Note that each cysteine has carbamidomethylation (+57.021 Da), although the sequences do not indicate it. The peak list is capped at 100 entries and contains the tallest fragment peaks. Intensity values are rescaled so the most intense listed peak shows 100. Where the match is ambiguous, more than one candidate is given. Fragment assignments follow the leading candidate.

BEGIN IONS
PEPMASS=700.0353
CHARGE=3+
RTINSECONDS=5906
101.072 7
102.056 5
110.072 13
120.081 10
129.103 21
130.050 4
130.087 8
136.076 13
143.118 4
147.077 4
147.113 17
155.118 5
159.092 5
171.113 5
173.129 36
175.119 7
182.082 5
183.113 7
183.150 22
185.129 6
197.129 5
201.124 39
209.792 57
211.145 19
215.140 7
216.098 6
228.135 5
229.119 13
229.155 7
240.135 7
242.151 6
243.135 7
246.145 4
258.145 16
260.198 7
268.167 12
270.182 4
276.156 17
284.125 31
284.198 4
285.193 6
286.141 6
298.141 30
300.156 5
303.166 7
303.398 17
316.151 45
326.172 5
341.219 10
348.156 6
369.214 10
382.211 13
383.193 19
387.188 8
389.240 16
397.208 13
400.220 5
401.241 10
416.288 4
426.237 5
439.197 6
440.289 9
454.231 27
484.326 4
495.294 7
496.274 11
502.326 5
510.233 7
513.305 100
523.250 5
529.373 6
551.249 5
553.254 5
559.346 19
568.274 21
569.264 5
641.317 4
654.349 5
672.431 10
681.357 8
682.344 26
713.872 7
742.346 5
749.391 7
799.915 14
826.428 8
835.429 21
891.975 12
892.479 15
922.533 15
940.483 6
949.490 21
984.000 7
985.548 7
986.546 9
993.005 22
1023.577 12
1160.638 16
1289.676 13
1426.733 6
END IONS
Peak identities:
y(1)+ +K: 147.113
y(2)+ +E: 276.156
y(3)+ +L: 389.240
y(4)+ +L: 502.326
y(5)+ +G: 559.346
y(6)+ +I: 672.431
y(8)+ +SY: 922.533
y(9)+ +T: 1023.577
y(10)+ +H: 1160.638
y(11)+ +E: 1289.676
y(12)+ +H: 1426.733
y(12)++: 713.872
y(13)++ +A: 749.391
y(14)++ +T: 799.915
y(15)++ +A: 835.429
y(16)++ +L: 891.975
y(17)++ +D: 949.490
y(18)++ +S: 993.005
b(2)+ +LS: 201.124
b(3)+ +D: 316.151
y(1)-H2O+: 129.103
y(1)-NH3+: 130.087
y(2)-H2O+: 258.145
y(15)-H2O++: 826.428
y(17)-H2O++: 940.483
y(18)-H2O++: 984.000
b(2)-H2O+: 183.113
b(3)-H2O+: 298.141
b(7)-H2O+: 654.349
a(2)+: 173.129
internal IGL: 284.198
internal DLA: 300.156
internal SDLA: 387.188
internal TAHE: 439.197
immonium E: 102.056
immonium H: 110.072
immonium Y: 136.076
y(16)++ M+1: 892.479
Peptide call: LSDLATAHEHTSYIGLLEK (firm, 99%)
Chemical formula: C93H148N24O31; Calculated monoisotopic mass: 2097.0742 Da; Error: +4.7 ppm; Matched intensity: 44%; Backbone bonds with an ion: 17 of 18

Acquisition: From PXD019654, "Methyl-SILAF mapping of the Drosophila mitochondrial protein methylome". Material from Drosophila melanogaster was analysed. Peptides were generated by digestion with trypsin. Fragmentation technique: HCD.